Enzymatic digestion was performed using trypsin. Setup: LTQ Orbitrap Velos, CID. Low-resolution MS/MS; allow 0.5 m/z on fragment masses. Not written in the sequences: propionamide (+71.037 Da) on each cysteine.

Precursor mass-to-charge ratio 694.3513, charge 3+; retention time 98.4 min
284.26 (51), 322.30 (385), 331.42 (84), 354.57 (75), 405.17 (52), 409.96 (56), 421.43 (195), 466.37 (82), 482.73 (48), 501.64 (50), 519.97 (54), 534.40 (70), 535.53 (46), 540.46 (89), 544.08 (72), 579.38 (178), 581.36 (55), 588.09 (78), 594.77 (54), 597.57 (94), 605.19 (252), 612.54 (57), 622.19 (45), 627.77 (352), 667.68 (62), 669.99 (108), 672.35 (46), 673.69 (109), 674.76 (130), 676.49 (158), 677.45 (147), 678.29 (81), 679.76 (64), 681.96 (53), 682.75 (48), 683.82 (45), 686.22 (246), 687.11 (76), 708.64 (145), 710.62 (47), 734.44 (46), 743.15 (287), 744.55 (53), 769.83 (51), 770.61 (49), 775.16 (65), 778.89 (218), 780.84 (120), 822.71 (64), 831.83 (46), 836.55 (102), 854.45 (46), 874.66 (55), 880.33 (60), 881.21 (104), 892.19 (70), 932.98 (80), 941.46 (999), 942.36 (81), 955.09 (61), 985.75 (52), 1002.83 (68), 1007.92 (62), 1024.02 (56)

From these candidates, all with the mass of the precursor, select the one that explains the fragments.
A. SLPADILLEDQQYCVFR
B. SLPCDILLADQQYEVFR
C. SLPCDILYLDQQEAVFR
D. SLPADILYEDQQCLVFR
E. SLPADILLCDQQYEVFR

Answer: D
How many b and y ions does each candidate match? 8 for A, 4 for B, 4 for C, 16 for D and 8 for E.

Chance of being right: 99%
Peak assignments: {"322.30": "y(2)", "421.43": "y(3)", "466.37": "b(5)-18", "534.40": "y(4)", "540.46": "y(8)^2", "579.38": "b(6)-18", "597.57": "b(6)", "605.19": "y(9)^2", "708.64": "y(5)", "710.62": "b(7)", "743.15": "y(11)^2", "836.55": "y(6)", "941.46": "y(15)^2"}